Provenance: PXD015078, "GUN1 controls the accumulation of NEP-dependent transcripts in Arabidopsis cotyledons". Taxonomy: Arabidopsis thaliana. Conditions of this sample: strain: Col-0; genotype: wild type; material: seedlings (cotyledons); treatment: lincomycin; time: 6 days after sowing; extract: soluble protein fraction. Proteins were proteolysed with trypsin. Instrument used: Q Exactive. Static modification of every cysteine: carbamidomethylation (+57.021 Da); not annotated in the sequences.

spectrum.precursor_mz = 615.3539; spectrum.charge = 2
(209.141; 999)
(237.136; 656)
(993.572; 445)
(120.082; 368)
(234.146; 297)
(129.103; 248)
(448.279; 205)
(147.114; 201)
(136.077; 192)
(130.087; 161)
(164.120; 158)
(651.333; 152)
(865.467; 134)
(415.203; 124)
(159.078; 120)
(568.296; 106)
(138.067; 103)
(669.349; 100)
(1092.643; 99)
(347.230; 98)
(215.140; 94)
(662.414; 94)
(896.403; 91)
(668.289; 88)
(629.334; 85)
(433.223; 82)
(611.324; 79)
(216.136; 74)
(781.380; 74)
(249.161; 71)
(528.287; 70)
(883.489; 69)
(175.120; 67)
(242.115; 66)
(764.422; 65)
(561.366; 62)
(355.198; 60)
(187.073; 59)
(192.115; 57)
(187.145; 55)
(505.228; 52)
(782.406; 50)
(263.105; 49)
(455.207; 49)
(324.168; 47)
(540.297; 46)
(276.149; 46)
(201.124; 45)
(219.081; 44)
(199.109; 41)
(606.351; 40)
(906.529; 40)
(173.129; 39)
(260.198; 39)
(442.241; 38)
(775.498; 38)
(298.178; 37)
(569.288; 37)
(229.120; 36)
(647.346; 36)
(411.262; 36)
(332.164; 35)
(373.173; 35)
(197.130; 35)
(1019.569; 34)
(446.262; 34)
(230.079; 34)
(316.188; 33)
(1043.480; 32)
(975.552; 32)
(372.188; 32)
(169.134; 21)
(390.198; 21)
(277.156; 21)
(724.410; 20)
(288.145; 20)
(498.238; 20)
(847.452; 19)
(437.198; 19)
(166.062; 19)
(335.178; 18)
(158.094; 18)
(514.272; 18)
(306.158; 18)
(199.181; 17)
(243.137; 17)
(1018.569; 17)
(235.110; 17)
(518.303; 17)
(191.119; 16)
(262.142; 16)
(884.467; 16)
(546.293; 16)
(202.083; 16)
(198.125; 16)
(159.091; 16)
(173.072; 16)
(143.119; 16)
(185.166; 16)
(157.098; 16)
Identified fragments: 147.114 y1 | 234.146 y2 | 347.230 y3 | 448.279 y4 | 561.366 y5 | 662.414 y6 | 775.498 y7 | 906.529 y8 | 993.572 y9 | 1092.643 y10 | 237.136 b2 | 324.168 b3 | 455.207 b4 | 568.296 b5 | 669.349 b6 | 335.178 b6²⁺ | 883.489 b8 | 442.241 b8²⁺ | 129.103 y1-H2O | 130.087 y1-NH3 | 216.136 y2-H2O | 975.552 y9-H2O | 306.158 b3-H2O | 437.198 b4-H2O | 651.333 b6-H2O | 764.422 b7-H2O | 865.467 b8-H2O | 209.141 a2 | 540.297 a5 | 606.351 precursor-H2O²⁺ | 173.129 internal-LS-CO | 187.145 internal-IT-CO | 197.130 internal-IT-H2O | 201.124 internal-LS | 215.140 internal-IT | 219.081 internal-SM | 298.178 internal-TIT-H2O | 316.188 internal-TIT | 332.164 internal-SMI
Peptide call: HVSMITITLSK - 99%
Mods: none; Theoretical neutral mass: 1228.6849 Da; Explained intensity: 62%; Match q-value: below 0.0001; Stretches of unproven order: none